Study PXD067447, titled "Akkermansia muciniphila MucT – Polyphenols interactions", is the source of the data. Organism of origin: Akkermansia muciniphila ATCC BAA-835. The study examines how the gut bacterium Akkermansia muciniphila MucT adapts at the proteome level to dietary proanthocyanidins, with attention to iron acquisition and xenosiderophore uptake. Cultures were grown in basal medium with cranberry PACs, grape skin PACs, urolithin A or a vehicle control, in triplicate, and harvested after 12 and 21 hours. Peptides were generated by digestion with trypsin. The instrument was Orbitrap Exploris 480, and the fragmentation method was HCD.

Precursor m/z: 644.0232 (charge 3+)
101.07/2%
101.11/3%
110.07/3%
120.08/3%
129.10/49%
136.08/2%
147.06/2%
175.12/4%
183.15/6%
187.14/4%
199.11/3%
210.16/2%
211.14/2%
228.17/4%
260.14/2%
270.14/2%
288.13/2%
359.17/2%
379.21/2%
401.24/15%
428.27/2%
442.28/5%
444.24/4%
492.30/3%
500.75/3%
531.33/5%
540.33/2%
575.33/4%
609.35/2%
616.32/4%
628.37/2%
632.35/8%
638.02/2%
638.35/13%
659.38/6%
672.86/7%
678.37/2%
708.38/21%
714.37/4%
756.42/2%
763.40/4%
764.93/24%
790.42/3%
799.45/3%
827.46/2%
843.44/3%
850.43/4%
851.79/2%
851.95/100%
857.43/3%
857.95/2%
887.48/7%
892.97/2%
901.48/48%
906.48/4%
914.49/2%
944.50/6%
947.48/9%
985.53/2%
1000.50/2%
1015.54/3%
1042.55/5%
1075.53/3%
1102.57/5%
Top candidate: KVC(pam)LALRQPSMGPVFGR (high, 90%)
Modifications: propionamide on C3
Theoretical neutral mass: 1929.0441 Da
Error: +1.9 ppm
Matched intensity: 62%
Backbone bonds with an ion: 13 of 16
Protein match: Formate--tetrahydrofolate ligase (fhs, B2UN63)
Location: 93-109
Species: Akkermansia muciniphila
Neutral mass: 1929.048 Da
Order taken from the database: P9-S10, P13-V14, F15-G16
What each peak is: 175.12 (y1); 379.21 (y3); 575.33 (y5); 632.35 (y6); 763.40 (y7); 947.48 (y9); 1075.53 (y10); 616.32 (y11^2); 672.86 (y12^2); 708.38 (y13^2); 764.93 (y14^2); 851.95 (y15^2); 901.48 (y16^2); 228.17 (b2); 428.27 (b7^2); 492.30 (b8^2); 678.37 (b12^2); 756.42 (y14-NH3^2); 843.44 (y15-NH3^2); 892.97 (y16-NH3^2); 210.16 (b2-H2O); 211.14 (b2-NH3); 101.11 (a1); 638.02 (precursor-H2O^3); 638.35 (precursor-NH3^3); 359.17 (internal-C(pam)LA); 101.07 (Q immonium); 120.08 (F immonium)